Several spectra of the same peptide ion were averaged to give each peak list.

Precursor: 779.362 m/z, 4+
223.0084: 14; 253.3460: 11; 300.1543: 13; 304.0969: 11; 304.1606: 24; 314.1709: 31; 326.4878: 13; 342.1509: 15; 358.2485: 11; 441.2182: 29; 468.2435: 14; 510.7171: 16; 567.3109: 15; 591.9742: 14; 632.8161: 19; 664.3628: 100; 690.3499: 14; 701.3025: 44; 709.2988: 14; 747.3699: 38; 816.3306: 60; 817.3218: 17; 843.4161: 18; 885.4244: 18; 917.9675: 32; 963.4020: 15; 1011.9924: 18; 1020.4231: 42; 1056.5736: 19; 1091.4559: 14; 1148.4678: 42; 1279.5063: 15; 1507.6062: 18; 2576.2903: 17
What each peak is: 816.3306: y6, 701.3025: y5, 1020.4231: y8, 1148.4678: y10, 441.2182: y3, 304.1606: y2, 1056.5736: b10, 1507.6062: y13, 817.3218: y6 iso1, 510.7171: y8^2+, 963.4020: y7, 342.1509: y5-H2O^2+, 1279.5063: y11, 690.3499: b13^2+, 1091.4559: y9, 300.1543: int AID, 304.0969: int DMG
Proposed sequence: GTAIDLTLRDEHGN(+0.98)ILDMGAGFDEMHER
Certainty: 90%
Elemental formula: C130H204N38O47S2; Calculated monoisotopic mass: 3113.4182 Da; Intensity explained: 51%; Protein: D-alanyl-D-alanine dipeptidase (ddpX, P77790); Location: 101-128

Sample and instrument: This one is from Escherichia coli. Peptides were fragmented with HCD.